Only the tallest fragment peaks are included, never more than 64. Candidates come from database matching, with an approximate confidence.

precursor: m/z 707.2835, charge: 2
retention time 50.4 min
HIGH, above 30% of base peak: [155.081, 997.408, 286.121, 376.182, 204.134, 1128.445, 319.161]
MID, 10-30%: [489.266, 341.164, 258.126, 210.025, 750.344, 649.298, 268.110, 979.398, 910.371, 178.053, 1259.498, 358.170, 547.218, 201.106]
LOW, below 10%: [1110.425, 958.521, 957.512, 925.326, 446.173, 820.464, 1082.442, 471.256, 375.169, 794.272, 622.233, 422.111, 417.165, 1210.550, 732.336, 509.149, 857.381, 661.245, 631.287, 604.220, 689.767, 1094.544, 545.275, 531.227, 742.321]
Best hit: GPMMSC[Carbamidomethyl]TC[Carbamidomethyl]LGN[Deamidated]GK
Estimated probability: 0.99
Molecular formula: C54H92N16O20S4
Calculated monoisotopic mass: 1412.5557 Da
Error: -2.3 ppm
Backbone bonds with an ion: 10 of 12
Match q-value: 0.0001
Neutral mass: 1412.552 Da
Order taken from the database: G1-P2, G12-K13
Fragment ions:
155.081,b2
204.134,y2
258.126,a3
268.110,b3-H2O
286.121,b3
319.161,y3
358.170,y4-H2O
375.169,TC[Carbamidomethyl]L internal
376.182,y4
417.165,b4
446.173,C[Carbamidomethyl]LGN[Deamidated] internal
489.266,y5
509.149,SC[Carbamidomethyl]TC[Carbamidomethyl] internal
649.298,y6
732.336,y7-H2O
750.344,y7
910.371,y8
979.398,y9-H2O
997.408,y9
1128.445,y10
1259.498,y11

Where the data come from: Origin (species): Salmo salar. Sample conditions: material: blood plasma. The sample was digested using trypsin. Recorded on Q Exactive.